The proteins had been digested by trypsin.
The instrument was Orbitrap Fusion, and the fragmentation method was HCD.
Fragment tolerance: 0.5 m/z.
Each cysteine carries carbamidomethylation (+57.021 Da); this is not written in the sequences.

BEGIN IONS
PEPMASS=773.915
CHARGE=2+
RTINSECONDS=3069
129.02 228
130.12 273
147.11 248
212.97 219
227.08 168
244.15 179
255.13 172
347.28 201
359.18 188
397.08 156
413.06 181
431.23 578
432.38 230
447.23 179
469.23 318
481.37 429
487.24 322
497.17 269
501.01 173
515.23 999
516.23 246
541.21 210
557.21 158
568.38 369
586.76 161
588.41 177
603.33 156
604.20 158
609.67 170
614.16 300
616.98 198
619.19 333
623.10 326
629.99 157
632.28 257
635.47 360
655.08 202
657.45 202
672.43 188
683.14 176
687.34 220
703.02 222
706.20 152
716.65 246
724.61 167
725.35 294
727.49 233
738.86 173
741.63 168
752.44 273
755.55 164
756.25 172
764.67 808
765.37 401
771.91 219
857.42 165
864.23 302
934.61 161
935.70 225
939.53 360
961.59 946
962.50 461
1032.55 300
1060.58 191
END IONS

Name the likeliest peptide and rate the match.
AGGSVDVPHLVPAAEK [99%]

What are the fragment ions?
y1 147.11; y3 347.28; y5 515.23; y7 727.49; y9 961.59; y9^2 481.37; y10 1060.58; y11^2 588.41; b2 129.02; b6 487.24; b11 1032.55; y1-17 130.12; b4-18 255.13; b6-18 469.23; precursor-18^2 764.67; y5+i 516.23; y9+i 962.50

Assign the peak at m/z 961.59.
The peak at m/z 961.59 belongs to y9, i.e. the last 9 residues (PHLVPAAEK), charge 1+.

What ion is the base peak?
m/z 515.23 corresponds to y5, i.e. the last 5 residues (PAAEK), charge 1+.